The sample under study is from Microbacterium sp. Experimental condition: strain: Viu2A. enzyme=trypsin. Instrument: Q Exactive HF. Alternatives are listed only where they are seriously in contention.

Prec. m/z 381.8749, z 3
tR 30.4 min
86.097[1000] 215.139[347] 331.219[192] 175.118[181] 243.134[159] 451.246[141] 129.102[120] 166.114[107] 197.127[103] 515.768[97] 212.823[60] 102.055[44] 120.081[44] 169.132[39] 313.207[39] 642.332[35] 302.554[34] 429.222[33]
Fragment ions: {"86.097": "imm(L/I)", "102.055": "imm(E)", "166.114": "y2++", "175.118": "y1", "215.139": "a2", "243.134": "b2", "313.207": "y2-H2O", "331.219": "y2", "429.222": "y3-NH3", "451.246": "y7++", "515.768": "y8++", "642.332": "y5-NH3"}
Likeliest peptide: IEIENVDRR [0.99]
Modifications: none
Precursor error: -1.3 ppm
Intensity explained: 86%
Bonds covered: 4 of 8
Residues the ladder does not order: I3-D7